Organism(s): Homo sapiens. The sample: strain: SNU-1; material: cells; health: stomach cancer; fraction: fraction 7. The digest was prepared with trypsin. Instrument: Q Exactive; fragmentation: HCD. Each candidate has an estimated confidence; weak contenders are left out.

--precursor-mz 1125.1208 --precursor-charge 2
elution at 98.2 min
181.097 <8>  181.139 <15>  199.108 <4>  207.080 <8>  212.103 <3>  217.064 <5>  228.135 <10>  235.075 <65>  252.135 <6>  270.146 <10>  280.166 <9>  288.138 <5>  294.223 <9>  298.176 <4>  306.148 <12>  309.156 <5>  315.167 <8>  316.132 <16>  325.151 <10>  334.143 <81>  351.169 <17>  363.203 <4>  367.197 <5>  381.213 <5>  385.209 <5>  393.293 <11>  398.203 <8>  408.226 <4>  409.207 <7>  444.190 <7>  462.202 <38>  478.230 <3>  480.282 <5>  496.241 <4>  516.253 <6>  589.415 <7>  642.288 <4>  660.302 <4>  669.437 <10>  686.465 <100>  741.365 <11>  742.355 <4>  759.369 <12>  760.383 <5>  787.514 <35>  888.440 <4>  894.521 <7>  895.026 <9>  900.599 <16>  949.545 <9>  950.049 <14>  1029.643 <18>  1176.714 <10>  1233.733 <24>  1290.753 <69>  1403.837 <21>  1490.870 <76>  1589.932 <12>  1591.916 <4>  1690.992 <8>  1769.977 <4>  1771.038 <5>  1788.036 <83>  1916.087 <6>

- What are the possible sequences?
  #1 M[Oxidation]SVQPTVSLGGFEITPPVVLR[Label:13C(6)] | 99%

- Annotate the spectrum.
  686.465 y6
1788.036 y17
334.143 b3
1490.870 y14
1290.753 y12
235.075 b2
462.202 b4
787.514 y7
1233.733 y11
1403.837 y13
1029.643 y9
900.599 y8
316.132 b3-H2O
181.139 y1
950.049 y18-H2O 2+ isotope
306.148 a3
759.369 b7
1589.932 y15
393.293 y3
741.365 b7-H2O
1176.714 y10
669.437 y6-NH3
228.135 internal VQ
270.146 b3-CH4SO
895.026 y17 2+ isotope
280.166 internal PTV-H2O
294.223 y2
949.545 y18-H2O 2+
207.080 a2
181.097 internal PT-H2O
398.203 b4-CH4SO
1690.992 y16
315.167 internal SVQ
894.521 y17 2+
444.190 b4-H2O
589.415 y5
1916.087 y18
385.209 internal PTVS
217.064 b2-H2O
660.302 b6
199.108 internal PT
642.288 b6-H2O
298.176 internal PTV

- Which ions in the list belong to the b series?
  b2, b3, b4, b6 and b7.

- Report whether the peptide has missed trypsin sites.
  Missed cleavages: none.